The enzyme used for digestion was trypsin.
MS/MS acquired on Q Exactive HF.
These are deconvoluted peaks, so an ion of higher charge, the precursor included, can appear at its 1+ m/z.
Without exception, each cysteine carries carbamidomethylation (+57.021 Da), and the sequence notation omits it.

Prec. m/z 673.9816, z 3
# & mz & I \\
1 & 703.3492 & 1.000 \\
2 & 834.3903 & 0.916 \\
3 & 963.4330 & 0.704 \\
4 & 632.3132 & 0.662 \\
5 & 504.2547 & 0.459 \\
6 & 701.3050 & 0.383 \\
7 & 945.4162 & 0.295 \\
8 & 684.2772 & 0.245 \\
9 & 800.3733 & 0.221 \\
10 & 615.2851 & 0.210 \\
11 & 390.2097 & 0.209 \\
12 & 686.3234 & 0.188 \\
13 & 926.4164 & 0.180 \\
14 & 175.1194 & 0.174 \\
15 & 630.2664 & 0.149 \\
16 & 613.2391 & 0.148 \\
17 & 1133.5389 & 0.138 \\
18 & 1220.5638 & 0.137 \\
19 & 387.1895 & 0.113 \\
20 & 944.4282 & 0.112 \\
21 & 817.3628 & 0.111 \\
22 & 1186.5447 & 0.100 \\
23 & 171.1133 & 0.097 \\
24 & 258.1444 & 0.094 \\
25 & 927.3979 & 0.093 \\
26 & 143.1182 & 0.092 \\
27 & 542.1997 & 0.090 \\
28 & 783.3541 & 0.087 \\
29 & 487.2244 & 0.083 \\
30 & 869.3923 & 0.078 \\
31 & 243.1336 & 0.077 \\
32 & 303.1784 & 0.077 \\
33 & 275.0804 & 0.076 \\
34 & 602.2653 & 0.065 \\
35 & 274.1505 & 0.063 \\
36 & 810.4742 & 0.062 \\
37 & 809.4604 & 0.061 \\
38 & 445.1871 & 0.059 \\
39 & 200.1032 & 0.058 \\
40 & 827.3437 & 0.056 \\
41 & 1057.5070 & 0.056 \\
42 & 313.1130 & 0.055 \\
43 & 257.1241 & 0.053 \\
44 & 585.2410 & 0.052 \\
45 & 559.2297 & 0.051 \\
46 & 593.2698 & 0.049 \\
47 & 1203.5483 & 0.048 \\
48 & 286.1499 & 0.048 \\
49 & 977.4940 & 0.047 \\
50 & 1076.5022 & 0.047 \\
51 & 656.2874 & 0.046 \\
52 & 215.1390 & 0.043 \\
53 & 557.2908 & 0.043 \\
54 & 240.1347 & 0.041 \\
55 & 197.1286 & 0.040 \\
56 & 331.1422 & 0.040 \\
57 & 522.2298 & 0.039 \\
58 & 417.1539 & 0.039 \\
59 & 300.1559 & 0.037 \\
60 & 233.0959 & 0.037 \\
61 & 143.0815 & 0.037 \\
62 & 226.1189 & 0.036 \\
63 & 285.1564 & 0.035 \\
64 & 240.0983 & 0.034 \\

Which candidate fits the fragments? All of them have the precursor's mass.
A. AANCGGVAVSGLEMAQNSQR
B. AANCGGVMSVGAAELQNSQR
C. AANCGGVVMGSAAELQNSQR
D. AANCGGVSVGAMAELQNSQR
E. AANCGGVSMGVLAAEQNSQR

It's A: AANCGGVAVSGLEMAQNSQR.

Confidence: almost certain, 99%
Ions assigned: {"143.0815": "b2", "143.1182": "internal VA-CO", "171.1133": "internal VA", "175.1194": "y1", "200.1032": "internal AQ", "215.1390": "internal LE-CO", "240.0983": "b3-NH3", "240.1347": "internal AVS-H2O", "243.1336": "internal LE", "257.1241": "b3", "258.1444": "internal AVS", "275.0804": "internal NC", "285.1564": "internal GGVA", "286.1499": "y2-NH3", "300.1559": "internal GLE", "303.1784": "y2", "331.1422": "internal MAQ", "387.1895": "internal SGLE", "390.2097": "y3", "417.1539": "b4", "445.1871": "internal MAQN", "487.2244": "y4-NH3", "504.2547": "y4", "613.2391": "b7-NH3", "615.2851": "y5-NH3", "630.2664": "b7", "632.3132": "y5", "684.2772": "b8-NH3", "686.3234": "y6-NH3", "701.3050": "b8", "703.3492": "y6", "783.3541": "b9-NH3", "800.3733": "b9", "817.3628": "y7-NH3", "834.3903": "y7", "869.3923": "b10-H2O", "926.4164": "b11-H2O", "927.3979": "b11-NH3", "944.4282": "b11", "945.4162": "y8-H2O", "963.4330": "y8", "1057.5070": "b12", "1133.5389": "y10", "1186.5447": "b13", "1203.5483": "y11-NH3", "1220.5638": "y11"}